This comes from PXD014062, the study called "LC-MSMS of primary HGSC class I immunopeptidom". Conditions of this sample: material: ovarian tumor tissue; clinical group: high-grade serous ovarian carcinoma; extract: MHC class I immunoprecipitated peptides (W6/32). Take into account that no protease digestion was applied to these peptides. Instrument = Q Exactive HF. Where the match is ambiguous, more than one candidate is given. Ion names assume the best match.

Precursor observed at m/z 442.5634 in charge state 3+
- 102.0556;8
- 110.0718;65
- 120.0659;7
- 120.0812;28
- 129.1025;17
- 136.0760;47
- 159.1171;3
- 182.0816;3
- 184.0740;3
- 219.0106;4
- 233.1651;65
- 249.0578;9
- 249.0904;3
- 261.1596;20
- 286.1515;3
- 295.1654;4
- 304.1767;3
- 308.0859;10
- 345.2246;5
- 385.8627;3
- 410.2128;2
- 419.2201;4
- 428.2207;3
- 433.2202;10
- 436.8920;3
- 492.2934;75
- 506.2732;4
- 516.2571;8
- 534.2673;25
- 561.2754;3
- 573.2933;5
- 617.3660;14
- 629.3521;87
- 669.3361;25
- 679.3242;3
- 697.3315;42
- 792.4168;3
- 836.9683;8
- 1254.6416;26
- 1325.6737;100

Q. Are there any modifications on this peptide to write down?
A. No.

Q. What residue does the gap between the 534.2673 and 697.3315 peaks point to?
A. Subtraction gives 163.0642, which matches the residue mass of tyrosine (Y) (163.0633).

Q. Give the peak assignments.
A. 345.2246 is y3, 492.2934 is y4, 629.3521 is y5, 792.4168 is y6, 286.1515 is b2, 433.2202 is b3, 534.2673 is b4, 697.3315 is b5, 516.2571 is b4-H2O, 679.3242 is b5-H2O, 506.2732 is a4, 669.3361 is a5, 436.8920 is p-NH3+++, 1325.6737 is p, 304.1767 is int. FR, 102.0556 is imm E, 110.0718 is imm H, 120.0812 is imm F, 136.0760 is imm Y

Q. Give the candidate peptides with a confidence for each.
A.
  REFTYHFRVA | 99%

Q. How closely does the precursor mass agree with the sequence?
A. Error in ppm: +0.5 (calculated m/z 442.5632).

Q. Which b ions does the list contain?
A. b2, b3, b4 and b5.